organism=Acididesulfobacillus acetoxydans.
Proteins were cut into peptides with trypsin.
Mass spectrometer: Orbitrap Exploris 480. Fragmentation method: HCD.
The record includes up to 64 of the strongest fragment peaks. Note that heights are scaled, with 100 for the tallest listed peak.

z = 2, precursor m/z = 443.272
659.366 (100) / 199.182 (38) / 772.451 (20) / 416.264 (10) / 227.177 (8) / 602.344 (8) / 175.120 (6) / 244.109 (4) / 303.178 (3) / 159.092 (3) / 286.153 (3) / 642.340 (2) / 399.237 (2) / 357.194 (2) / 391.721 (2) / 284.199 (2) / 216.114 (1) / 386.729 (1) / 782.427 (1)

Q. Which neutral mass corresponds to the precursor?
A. 884.529 Da, from (m/z − 1.00728) × 2.

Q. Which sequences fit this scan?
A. {"LLGWIQR": 0.99}

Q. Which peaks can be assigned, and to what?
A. 175.120 y1+ | 303.178 y2+ | 416.264 y3+ | 602.344 y4+ | 659.366 y5+ | 772.451 y6+ | 386.729 y6++ | 227.177 b2+ | 284.199 b3+ | 286.153 y2-NH3+ | 399.237 y3-NH3+ | 642.340 y5-NH3+ | 199.182 a2+ | 216.114 internal GW-CO | 244.109 internal GW | 357.194 internal LGW | 159.092 Imm-W

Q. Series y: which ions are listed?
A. y1, y2, y3, y4, y5 and y6.